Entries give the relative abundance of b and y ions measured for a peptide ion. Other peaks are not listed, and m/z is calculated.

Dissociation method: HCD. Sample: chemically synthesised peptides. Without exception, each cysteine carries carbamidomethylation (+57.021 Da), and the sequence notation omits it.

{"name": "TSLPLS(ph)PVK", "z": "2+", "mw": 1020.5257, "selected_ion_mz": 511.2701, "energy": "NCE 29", "peakList": [[147.113, 100, "y1"], [189.087, 410, "b2"], [302.171, 30, "b3"], [343.234, 100, "y3"], [360.688, 330, "y6^2+"], [417.230, 140, "y7^2+"], [460.746, 30, "y8^2+"], [510.232, 30, "y4"], [720.369, 999, "y6"], [833.453, 230, "y7"], [920.485, 90, "y8"]]}

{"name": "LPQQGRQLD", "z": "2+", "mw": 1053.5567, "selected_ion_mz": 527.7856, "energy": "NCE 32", "peakList": [[134.045, 20, "y1"], [211.144, 70, "b2"], [247.129, 20, "y2"], [339.203, 20, "b3"], [404.725, 150, "b7^2+"], [422.717, 30, "y7^2+"], [461.267, 20, "b8^2+"], [467.261, 20, "b4"], [471.244, 999, "y8^2+"], [531.289, 10, "y4"], [588.310, 210, "y5"], [680.384, 10, "b6"], [716.369, 390, "y6"], [808.442, 40, "b7"], [844.427, 310, "y7"], [941.480, 170, "y8"]]}

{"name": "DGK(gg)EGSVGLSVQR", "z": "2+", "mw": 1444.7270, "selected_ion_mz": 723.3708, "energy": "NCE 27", "peakList": [[175.119, 90, "y1"], [303.178, 140, "y2"], [402.246, 100, "y3"], [415.194, 559, "b3"], [489.278, 370, "y4"], [544.236, 290, "b4"], [601.258, 60, "b5"], [602.362, 90, "y5"], [637.347, 190, "y11^2+"], [659.383, 779, "y6"], [665.857, 170, "y12^2+"], [688.290, 80, "b6"], [758.452, 270, "y7"], [787.358, 180, "b7"], [844.380, 20, "b8"], [845.484, 210, "y8"], [902.505, 999, "y9"], [957.464, 100, "b9"], [1031.548, 929, "y10"], [1044.496, 30, "b10"], [1143.564, 30, "b11"], [1271.623, 30, "b12"]]}

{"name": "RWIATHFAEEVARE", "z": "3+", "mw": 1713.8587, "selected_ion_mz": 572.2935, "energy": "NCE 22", "peakList": [[148.060, 250, "y1"], [304.162, 30, "y2"], [375.199, 120, "y3"], [383.211, 999, "b6^2+"], [456.272, 20, "b3"], [456.746, 949, "b7^2+"], [474.267, 160, "y4"], [475.733, 170, "y8^2+"], [492.264, 699, "b8^2+"], [527.309, 60, "b4"], [544.262, 160, "y9^2+"], [556.785, 440, "b9^2+"], [594.786, 40, "y10^2+"], [603.310, 270, "y5"], [621.307, 270, "b10^2+"], [628.357, 190, "b5"], [670.841, 140, "b11^2+"], [706.359, 40, "b12^2+"], [732.352, 370, "y6"], [765.415, 210, "b6"], [779.886, 20, "y13^2+"], [784.410, 80, "b13^2+"], [803.389, 589, "y7"], [950.458, 300, "y8"]]}

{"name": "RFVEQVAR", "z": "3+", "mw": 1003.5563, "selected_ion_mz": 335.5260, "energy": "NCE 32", "peakList": [[175.119, 999, "y1"], [246.156, 579, "y2"], [304.177, 559, "b2"], [345.224, 430, "y3"], [403.245, 430, "b3"], [473.283, 170, "y4"], [532.288, 320, "b4"], [660.346, 80, "b5"]]}

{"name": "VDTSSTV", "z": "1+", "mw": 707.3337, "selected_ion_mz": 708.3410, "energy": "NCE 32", "peakList": [[215.103, 999, "b2"], [219.134, 577, "y2"], [306.166, 175, "y3"], [316.150, 855, "b3"], [393.198, 103, "y4"], [403.182, 278, "b4"], [490.214, 206, "b5"], [494.246, 155, "y5"], [591.262, 175, "b6"]]}

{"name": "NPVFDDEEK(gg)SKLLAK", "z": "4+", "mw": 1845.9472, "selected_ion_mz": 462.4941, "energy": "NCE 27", "peakList": [[147.113, 460, "y1"], [212.103, 190, "b2"], [218.150, 290, "y2"], [222.663, 40, "y4^2+"], [311.171, 320, "b3"], [330.226, 200, "y6^2+"], [331.234, 190, "y3"], [344.213, 70, "y8^3+"], [425.570, 180, "y10^3+"], [444.318, 130, "y4"], [451.295, 629, "y7^2+"], [458.240, 390, "b4"], [463.912, 320, "y11^3+"], [512.935, 90, "y12^3+"], [515.816, 999, "y8^2+"], [545.958, 60, "y13^3+"], [573.267, 260, "b5"], [578.309, 440, "y14^3+"], [580.338, 430, "y9^2+"], [637.851, 619, "y10^2+"], [659.445, 150, "y6"], [688.294, 350, "b6"], [695.365, 559, "y11^2+"], [768.899, 470, "y12^2+"], [818.433, 130, "y13^2+"]]}

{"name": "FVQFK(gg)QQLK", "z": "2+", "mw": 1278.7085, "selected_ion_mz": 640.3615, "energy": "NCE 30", "peakList": [[147.113, 370, "y1"], [247.144, 360, "b2"], [260.197, 190, "y2"], [375.203, 380, "b3"], [388.255, 120, "y3"], [516.314, 260, "y4"], [517.293, 280, "y7^2+"], [566.827, 180, "y8^2+"], [758.452, 589, "y5"], [905.520, 999, "y6"], [1033.579, 939, "y7"], [1133.610, 100, "b8"]]}

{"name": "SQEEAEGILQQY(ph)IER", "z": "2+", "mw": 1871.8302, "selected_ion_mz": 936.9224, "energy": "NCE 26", "peakList": [[175.119, 120, "y1"], [216.098, 270, "b2"], [304.162, 100, "y2"], [345.140, 180, "b3"], [417.246, 90, "y3"], [474.183, 140, "b4"], [545.220, 190, "b5"], [660.275, 160, "y4"], [674.263, 160, "b6"], [700.334, 30, "y11^2+"], [731.284, 140, "b7"], [788.334, 280, "y5"], [829.377, 70, "y13^2+"], [844.368, 250, "b8"], [916.392, 220, "y6"], [957.452, 160, "b9"], [1029.476, 999, "y7"], [1085.511, 40, "b10"], [1142.561, 190, "y8"], [1199.582, 909, "y9"], [1328.625, 310, "y10"], [1399.662, 340, "y11"], [1528.704, 90, "y12"], [1569.683, 30, "b13"], [1657.747, 80, "y13"]]}